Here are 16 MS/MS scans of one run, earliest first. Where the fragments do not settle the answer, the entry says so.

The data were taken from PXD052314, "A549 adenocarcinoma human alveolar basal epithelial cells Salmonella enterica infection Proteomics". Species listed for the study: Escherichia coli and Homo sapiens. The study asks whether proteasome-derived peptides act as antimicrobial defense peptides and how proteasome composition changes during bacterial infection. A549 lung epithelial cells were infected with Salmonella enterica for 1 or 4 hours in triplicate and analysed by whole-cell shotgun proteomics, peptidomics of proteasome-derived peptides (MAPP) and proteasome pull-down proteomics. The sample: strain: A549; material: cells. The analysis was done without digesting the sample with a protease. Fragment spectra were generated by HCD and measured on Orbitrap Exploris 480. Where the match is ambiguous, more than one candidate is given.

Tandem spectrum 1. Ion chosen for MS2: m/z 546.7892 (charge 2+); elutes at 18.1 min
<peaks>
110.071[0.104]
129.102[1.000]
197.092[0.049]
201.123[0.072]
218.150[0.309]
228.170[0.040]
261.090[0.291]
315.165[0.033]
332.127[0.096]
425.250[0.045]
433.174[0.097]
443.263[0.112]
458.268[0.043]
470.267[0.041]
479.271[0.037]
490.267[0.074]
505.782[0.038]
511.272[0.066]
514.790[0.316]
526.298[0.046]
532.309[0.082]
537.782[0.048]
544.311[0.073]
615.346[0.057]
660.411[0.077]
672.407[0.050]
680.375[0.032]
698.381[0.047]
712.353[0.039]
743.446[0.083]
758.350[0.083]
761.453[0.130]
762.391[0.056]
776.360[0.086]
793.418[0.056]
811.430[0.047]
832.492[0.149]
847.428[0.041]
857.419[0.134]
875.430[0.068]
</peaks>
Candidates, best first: no confident match

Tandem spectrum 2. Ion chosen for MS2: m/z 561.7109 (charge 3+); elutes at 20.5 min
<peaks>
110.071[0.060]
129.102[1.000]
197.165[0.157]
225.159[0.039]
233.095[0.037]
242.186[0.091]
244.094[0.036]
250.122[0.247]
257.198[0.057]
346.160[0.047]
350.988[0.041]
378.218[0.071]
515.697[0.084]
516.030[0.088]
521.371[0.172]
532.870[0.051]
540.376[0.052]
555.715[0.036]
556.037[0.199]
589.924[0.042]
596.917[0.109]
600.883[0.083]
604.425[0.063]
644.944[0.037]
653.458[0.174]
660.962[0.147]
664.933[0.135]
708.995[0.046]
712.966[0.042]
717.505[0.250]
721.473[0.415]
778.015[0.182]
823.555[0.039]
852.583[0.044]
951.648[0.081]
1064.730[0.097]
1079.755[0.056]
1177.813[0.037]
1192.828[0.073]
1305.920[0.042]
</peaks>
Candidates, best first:
1. KILKVIRKNLVKKC (uncertain, 45%)
2. KILKVIRKNIVKKC (uncertain, 45%)
These differ only by I and L, which have the same mass.
Fragment ions (first sequence): 225.159 is b2-NH3, 233.095 is y2-NH3, 242.186 is b2, 250.122 is y2, 257.198 is int. KK, 378.218 is y3, 556.037 is precursor-NH3 3+, 600.883 is y10 2+, 644.944 is b11-NH3 2+, 653.458 is b11 2+, 664.933 is y11 2+, 708.995 is b12-NH3 2+, 712.966 is y12-NH3 2+, 717.505 is b12 2+, 721.473 is y12 2+, 778.015 is y13 2+, 1305.920 is b11

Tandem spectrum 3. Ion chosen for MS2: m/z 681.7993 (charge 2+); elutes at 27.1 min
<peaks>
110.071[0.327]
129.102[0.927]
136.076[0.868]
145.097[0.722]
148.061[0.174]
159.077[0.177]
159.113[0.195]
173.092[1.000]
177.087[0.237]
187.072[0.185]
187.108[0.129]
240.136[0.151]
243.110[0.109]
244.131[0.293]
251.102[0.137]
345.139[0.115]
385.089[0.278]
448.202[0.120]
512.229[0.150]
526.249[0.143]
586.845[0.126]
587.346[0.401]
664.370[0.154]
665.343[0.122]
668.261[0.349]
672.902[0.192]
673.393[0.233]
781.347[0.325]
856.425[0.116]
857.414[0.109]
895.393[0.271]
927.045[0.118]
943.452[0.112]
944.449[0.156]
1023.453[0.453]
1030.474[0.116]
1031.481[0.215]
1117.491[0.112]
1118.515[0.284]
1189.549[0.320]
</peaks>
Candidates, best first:
1. AGHESGELNQYSA (probable, 90%)
Share of listed intensity explained: 31%
Fragment ions: 110.071 is H immonium, 136.076 is Y immonium, 159.077 is y2-H2O, 177.087 is y2, 448.202 is b9 2+, 512.229 is b10 2+, 668.261 is b7, 781.347 is b8, 895.393 is b9, 1023.453 is b10

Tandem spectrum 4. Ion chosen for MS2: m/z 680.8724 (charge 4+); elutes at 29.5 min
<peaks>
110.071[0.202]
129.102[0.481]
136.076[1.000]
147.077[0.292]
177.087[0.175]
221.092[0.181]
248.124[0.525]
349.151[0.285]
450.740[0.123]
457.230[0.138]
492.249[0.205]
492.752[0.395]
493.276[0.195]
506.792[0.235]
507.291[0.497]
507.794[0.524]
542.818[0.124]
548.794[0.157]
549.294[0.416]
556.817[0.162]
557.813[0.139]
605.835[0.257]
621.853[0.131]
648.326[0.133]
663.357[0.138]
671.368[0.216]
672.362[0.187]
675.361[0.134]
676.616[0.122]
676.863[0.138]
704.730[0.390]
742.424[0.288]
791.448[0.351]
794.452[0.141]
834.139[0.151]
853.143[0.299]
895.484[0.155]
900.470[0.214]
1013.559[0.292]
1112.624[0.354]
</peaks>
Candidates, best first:
1. YGQFIGPHRIKATNNKGKEKIYSA (probable, 90%)
Share of listed intensity explained: 38%
Fragment ions: 110.071 is H immonium, 136.076 is Y immonium, 177.087 is y2, 221.092 is b2, 349.151 is b3, 648.326 is b6-H2O, 676.616 is precursor-NH3 4+, 676.863 is y12 2+, 704.730 is y19 3+, 742.424 is y20 3+, 791.448 is y21 3+, 794.452 is b21 3+, 834.139 is y22 3+, 853.143 is y23 3+, 895.484 is y8

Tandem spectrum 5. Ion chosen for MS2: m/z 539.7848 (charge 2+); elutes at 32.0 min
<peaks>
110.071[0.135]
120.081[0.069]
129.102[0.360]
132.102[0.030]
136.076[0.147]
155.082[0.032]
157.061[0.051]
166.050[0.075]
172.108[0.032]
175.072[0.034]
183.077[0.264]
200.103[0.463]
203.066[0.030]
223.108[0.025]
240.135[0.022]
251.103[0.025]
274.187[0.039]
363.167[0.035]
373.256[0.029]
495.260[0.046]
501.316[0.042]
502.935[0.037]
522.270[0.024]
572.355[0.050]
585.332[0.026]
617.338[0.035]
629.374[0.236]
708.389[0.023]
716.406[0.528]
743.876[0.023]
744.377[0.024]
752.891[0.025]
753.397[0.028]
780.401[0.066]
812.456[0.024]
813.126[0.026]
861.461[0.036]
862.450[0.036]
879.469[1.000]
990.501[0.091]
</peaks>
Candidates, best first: no confident match

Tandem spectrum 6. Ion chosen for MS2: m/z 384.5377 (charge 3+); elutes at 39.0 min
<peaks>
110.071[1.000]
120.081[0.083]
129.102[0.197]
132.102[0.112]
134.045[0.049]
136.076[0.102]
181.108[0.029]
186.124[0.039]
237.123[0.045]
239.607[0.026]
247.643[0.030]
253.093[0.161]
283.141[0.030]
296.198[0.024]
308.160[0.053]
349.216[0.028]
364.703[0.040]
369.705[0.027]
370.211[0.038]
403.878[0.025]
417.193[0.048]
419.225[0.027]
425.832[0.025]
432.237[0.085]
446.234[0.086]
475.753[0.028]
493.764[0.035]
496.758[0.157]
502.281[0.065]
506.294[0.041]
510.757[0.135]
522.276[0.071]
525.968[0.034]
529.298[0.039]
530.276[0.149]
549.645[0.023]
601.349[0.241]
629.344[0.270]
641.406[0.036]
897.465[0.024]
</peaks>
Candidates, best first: unassigned

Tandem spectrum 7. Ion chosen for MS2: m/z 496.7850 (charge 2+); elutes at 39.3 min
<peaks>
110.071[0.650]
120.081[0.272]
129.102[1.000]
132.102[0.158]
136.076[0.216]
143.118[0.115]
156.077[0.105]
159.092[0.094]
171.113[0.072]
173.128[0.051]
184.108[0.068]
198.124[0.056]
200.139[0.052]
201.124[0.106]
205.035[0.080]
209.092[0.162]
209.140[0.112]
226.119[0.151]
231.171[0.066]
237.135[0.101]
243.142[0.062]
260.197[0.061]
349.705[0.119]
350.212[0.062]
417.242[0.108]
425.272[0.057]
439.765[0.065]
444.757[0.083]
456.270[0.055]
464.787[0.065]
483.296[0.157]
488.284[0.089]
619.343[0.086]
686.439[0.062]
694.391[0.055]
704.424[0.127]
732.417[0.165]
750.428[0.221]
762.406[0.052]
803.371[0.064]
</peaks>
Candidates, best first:
1. NKMKIM(ox)VI (uncertain, 60%)
2. NKM(ox)KIMVI (outside chance, 25%)
The peaks do not settle the modification site.
Fragment ions (first sequence): 132.102 is y1, 226.119 is b2-NH3, 231.171 is y2, 439.765 is y7 2+, 464.787 is precursor-CH4SO 2+, 750.428 is y6, 762.406 is b6

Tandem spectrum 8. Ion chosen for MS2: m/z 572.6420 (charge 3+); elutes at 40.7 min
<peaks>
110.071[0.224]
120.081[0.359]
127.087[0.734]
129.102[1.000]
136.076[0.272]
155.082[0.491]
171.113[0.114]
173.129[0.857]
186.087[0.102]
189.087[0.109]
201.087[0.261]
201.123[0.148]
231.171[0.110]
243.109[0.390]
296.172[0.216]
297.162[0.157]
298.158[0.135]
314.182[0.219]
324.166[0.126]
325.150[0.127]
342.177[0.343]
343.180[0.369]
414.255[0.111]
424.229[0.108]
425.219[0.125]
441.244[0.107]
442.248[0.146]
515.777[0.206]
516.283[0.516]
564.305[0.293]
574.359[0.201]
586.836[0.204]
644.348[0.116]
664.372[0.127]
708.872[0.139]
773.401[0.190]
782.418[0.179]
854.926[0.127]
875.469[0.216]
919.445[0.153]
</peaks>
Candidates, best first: no confident match

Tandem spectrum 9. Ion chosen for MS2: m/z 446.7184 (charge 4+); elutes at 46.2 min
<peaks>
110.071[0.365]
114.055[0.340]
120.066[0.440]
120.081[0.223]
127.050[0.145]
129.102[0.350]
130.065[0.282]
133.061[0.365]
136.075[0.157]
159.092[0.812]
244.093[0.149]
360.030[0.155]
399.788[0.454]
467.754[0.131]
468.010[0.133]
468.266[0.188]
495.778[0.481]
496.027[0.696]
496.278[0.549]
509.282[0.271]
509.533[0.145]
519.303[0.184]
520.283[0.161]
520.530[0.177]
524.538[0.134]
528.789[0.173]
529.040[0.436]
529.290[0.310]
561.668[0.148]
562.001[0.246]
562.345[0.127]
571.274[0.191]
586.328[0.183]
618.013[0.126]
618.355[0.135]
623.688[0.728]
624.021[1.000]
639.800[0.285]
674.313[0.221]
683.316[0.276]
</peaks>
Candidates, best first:
1. GDGHSYSPRAIHSWLT (probable, 85%)
Share of listed intensity explained: 23%
Fragment ions: 110.071 is H immonium, 120.066 is y1, 136.075 is Y immonium, 159.092 is W immonium, 571.274 is b11 2+, 639.800 is b12 2+, 674.313 is b13-H2O 2+, 683.316 is b13 2+

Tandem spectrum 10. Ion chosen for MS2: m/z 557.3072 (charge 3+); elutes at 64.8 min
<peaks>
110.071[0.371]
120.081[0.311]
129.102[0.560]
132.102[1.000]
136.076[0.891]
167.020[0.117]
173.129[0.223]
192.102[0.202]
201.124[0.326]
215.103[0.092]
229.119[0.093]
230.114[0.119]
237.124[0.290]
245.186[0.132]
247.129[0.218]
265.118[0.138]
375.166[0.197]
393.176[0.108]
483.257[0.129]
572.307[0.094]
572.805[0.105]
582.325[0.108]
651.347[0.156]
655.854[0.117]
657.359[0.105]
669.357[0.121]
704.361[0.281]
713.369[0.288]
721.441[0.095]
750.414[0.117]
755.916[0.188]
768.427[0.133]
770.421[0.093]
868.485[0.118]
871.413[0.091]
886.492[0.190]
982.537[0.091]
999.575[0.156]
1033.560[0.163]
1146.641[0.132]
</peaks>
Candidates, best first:
1. YTQFGGKRPFGVSLL (probable, 90%)
Share of listed intensity explained: 51%
Fragment ions: 120.081 is F immonium, 132.102 is y1, 136.076 is Y immonium, 173.129 is int. SL-CO, 201.124 is int. SL, 230.114 is int. TQ, 237.124 is a2, 245.186 is y2, 265.118 is b2, 375.166 is b3-H2O, 393.176 is b3, 704.361 is b13-H2O 2+, 713.369 is b13 2+

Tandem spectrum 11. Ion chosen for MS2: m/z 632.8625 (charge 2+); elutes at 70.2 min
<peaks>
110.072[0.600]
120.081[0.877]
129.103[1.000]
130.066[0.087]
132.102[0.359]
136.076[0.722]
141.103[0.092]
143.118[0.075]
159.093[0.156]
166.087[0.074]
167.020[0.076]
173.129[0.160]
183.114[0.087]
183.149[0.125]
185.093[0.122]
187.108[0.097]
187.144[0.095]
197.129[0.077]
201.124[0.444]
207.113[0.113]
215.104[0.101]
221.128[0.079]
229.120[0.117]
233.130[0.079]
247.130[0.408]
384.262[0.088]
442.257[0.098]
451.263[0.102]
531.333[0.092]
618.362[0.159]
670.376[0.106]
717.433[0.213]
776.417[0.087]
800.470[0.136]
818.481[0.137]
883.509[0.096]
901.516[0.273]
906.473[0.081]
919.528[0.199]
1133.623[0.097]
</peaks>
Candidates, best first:
1. KGVVFSVTTVDL (secure, 99%)
Share of listed intensity explained: 40%
Fragment ions: 120.081 is F immonium, 132.102 is y1, 229.120 is y2-H2O, 247.130 is y2, 384.262 is b4, 451.263 is b9-H2O 2+, 531.333 is b5, 618.362 is b6, 717.433 is b7, 800.470 is b8-H2O, 818.481 is b8, 901.516 is b9-H2O, 919.528 is b9, 1133.623 is b11

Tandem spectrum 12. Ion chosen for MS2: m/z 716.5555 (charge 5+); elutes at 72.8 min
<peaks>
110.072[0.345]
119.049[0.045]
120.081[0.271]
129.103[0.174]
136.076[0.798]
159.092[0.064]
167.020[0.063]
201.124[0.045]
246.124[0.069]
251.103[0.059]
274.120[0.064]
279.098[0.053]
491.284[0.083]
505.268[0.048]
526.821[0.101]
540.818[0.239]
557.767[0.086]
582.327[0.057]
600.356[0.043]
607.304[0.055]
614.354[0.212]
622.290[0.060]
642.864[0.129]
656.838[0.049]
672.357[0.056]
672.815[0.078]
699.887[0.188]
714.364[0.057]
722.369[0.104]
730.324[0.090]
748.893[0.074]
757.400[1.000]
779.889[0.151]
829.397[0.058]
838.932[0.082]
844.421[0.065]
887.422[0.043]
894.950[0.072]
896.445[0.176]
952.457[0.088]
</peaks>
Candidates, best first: none found

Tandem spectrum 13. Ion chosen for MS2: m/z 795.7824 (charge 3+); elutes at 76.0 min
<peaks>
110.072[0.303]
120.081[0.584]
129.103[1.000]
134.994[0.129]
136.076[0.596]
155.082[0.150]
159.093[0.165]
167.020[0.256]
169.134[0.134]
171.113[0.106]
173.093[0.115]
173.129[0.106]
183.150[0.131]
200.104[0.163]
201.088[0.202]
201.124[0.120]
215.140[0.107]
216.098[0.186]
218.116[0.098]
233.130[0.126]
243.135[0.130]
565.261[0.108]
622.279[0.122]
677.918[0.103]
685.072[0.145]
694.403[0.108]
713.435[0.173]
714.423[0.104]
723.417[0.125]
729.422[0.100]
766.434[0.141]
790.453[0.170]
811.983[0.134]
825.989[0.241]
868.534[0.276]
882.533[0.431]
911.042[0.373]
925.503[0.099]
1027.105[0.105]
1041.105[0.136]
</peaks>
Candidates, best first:
1. (ac)-SSLIRRVISTAKAPGAIGPYSQA (probable, 90%)
Share of listed intensity explained: 36%
Fragment ions: 136.076 is Y immonium, 200.104 is y2-H2O, 201.088 is y2-NH3, 218.116 is y2, 565.261 is y5, 622.279 is y6, 677.918 is b12 2+, 713.435 is b13 2+, 790.453 is b15 2+, 825.989 is b16 2+, 882.533 is b17 2+, 911.042 is b18 2+, 1041.105 is b20 2+

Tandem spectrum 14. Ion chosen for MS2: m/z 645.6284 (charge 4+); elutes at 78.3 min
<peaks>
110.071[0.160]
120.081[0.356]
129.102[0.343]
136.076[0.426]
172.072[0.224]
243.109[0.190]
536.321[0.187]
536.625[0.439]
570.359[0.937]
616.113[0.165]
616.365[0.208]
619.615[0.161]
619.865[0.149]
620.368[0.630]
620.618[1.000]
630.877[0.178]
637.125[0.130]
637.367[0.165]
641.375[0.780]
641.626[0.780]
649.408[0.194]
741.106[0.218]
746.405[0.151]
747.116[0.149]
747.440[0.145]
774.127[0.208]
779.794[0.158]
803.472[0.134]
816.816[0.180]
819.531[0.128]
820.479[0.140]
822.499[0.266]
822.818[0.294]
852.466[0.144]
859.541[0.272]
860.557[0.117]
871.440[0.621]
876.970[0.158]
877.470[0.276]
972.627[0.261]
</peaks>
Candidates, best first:
1. NGAVFRPEVPLRRDLPLLLFRT (probable, 90%)
Share of listed intensity explained: 50%
Fragment ions: 120.081 is F immonium, 172.072 is b2, 243.109 is b3, 536.321 is y4, 536.625 is b14 3+, 570.359 is y14 3+, 641.375 is precursor-NH3 4+, 641.626 is precursor-NH3 4+ iso1, 649.408 is y5, 779.794 is y19 3+, 803.472 is y20 3+, 822.499 is y21 3+, 852.466 is b15-NH3 2+, 859.541 is y7, 871.440 is b8, 972.627 is y8

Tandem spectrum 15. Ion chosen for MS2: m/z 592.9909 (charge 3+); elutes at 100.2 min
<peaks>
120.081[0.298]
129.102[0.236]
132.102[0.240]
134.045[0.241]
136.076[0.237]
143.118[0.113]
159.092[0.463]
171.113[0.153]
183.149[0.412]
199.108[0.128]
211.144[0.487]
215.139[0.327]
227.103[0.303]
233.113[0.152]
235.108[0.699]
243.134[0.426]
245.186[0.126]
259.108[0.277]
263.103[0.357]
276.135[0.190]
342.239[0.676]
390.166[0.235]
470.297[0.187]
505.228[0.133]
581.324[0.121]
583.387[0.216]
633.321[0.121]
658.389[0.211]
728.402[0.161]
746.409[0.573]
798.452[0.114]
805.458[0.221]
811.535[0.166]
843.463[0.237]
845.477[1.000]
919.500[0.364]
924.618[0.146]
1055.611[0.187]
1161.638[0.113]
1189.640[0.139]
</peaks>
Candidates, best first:
1. ELIPEYLNFIRGVVD (probable, 90%)
Share of listed intensity explained: 24%
Fragment ions: 120.081 is F immonium, 134.045 is y1, 136.076 is Y immonium, 215.139 is a2, 233.113 is y2, 243.134 is b2, 390.166 is int. PEY, 658.389 is y6, 805.458 is y7, 919.500 is y8
Probable second peptide in the scan: DFIEKLVPLL, 2+, precursor 593.86. Ions: 132.102 is y1, 245.186 is y2, 263.103 is b2, 342.239 is y3, 505.228 is b4, 633.321 is b5, 746.409 is b6, 811.535 is y7, 845.477 is b7, 924.618 is y8, 1055.611 is b9

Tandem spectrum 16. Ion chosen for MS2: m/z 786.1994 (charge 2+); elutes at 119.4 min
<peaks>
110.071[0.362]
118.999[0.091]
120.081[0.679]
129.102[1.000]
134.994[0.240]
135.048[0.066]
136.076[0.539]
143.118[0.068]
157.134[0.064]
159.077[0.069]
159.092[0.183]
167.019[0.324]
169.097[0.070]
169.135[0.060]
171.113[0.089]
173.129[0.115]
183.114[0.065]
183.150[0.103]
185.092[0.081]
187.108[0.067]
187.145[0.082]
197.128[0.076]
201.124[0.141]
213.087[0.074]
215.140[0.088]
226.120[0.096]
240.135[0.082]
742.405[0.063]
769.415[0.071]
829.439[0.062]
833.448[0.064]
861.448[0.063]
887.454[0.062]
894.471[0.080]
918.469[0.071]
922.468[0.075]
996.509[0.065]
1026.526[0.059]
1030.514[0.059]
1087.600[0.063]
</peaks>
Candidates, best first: unknown